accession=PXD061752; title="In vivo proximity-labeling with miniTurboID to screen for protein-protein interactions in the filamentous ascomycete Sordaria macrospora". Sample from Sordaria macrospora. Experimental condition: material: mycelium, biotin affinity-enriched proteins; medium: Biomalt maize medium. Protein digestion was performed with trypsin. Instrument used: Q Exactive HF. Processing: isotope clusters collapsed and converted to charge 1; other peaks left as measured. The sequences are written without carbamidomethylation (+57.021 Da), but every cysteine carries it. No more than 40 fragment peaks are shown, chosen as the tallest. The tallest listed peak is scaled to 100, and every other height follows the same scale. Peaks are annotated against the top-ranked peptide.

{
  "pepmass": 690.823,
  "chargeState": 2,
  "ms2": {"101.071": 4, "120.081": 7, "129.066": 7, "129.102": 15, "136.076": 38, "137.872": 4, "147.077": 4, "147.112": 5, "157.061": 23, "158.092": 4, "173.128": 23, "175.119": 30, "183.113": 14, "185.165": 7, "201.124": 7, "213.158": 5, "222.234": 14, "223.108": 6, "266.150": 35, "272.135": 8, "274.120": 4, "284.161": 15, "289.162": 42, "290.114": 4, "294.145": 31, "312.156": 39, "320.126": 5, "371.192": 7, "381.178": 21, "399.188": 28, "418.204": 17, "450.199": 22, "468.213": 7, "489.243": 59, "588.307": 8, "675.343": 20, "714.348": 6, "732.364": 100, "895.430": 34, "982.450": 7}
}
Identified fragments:
m/z 101.071: immonium Q
m/z 136.076: immonium Y
m/z 158.092: y1-NH3+
m/z 173.128: int(SL-CO)
m/z 175.119: y1+
m/z 183.113: int(SL-H2O)
m/z 201.124: int(SL)
m/z 272.135: y2-NH3+
m/z 284.161: a3+
m/z 289.162: y2+
m/z 294.145: b3-H2O+
m/z 312.156: b3+
m/z 371.192: a4+
m/z 381.178: b4-H2O+
m/z 399.188: b4+
m/z 418.204: y3+
m/z 468.213: b5-H2O+
m/z 489.243: y4+
m/z 588.307: y5+
m/z 675.343: y6+
m/z 714.348: y7-H2O+
m/z 732.364: y7+
m/z 895.430: y8+
m/z 982.450: y9+
Interpretation: (pyro)-QSLSSYGSVAENR
Match confidence: very strong
Observed mass: 1379.631 Da | Residues whose order the peaks leave open: Q1-L3